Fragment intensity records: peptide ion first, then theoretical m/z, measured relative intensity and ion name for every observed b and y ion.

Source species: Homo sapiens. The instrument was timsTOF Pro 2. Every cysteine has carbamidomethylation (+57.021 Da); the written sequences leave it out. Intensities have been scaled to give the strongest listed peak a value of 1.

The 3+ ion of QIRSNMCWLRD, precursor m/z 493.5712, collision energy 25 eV
```
290.146 0.631 y2
403.230 0.335 y3
440.694 0.411 y6 2+
589.309 1.000 y4
599.326 0.450 b5
619.282 0.607 y9 2+
675.824 0.344 y10 2+
730.366 0.344 b6
749.340 0.459 y5
890.397 0.349 b7
1081.455 0.196 y8
```

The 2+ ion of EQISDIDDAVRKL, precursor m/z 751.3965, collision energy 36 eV
```
371.193 0.777 b3
416.298 1.000 y3
573.251 0.388 b5
586.404 0.529 y5
801.362 0.537 b7
816.457 0.488 y7
916.389 0.479 b8
929.541 0.661 y8
1044.568 0.793 y9
1131.600 0.479 y10
1244.684 0.570 y11
```

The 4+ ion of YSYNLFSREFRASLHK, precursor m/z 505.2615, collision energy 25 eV
```
251.103 0.468 b2
429.751 0.128 y7 2+
689.373 0.617 y11 2+
711.426 1.000 y6
745.915 0.553 y12 2+
802.936 0.646 y13 2+
811.392 0.418 b13 2+
867.934 0.262 b14 2+
```

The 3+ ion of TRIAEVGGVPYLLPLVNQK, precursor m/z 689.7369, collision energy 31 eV
```
488.283 0.879 y4
490.780 0.983 b10 2+
592.856 0.965 y10 2+
628.854 1.000 b12 2+
670.388 0.707 b6
698.420 0.836 y6
727.410 0.879 b7
733.922 0.948 b14 2+
784.431 0.414 b8
811.504 0.689 y7
883.500 0.845 b9
924.588 0.535 y8
1184.704 0.517 y10
1256.700 0.181 b12
```

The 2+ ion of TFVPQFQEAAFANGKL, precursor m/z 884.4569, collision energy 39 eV
```
249.123 1.000 b2
317.218 0.514 y3
348.192 0.437 b3
502.298 0.536 y5
573.303 0.425 b5
649.367 0.232 y6
720.372 0.437 b6
848.430 0.343 b7
920.484 0.414 y9
1048.542 0.348 y10
1119.547 0.232 b10
1266.615 0.249 b11
1337.652 0.398 b12
1420.722 0.359 y13
```